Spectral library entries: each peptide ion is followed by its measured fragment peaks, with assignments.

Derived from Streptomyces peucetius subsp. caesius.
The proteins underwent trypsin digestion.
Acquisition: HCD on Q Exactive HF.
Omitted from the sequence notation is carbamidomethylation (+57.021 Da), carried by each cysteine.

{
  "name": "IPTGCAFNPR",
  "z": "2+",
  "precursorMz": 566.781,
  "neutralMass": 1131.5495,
  "Mz": [84.05, 84.08, 86.10, 95.73, 110.07, 120.08, 127.05, 128.11, 129.10, 130.09, 147.11, 155.04, 159.89, 169.13, 171.11, 172.07, 175.12, 181.10, 183.15, 185.13, 199.11, 211.14, 225.96, 225.98, 240.13, 246.18, 256.13, 272.17, 285.15, 301.54, 311.17, 345.25, 432.15, 510.24, 531.23, 533.28, 562.30, 604.32, 677.32, 764.35, 776.39, 821.37, 847.43, 922.42, 932.40, 1019.47],
  "RelativeIntensity": [97, 256, 841, 89, 279, 362, 164, 98, 322, 128, 146, 208, 93, 113, 464, 862, 240, 144, 154, 135, 302, 200, 144, 215, 224, 161, 142, 205, 283, 109, 198, 106, 140, 892, 115, 192, 196, 333, 378, 232, 420, 938, 269, 999, 235, 174],
  "label": ["", "", "immonium L/I", "", "", "immonium F", "", "", "", "", "", "", "", "", "int PT-CO", "", "y1", "int PT-H2O", "a2", "", "int PT", "b2", "", "", "", "", "int PTG", "y2", "", "", "", "", "", "y9 2+", "", "y4", "", "y5", "", "y6", "", "y7", "", "y8", "", "y9"]
}
Match confidence: 99%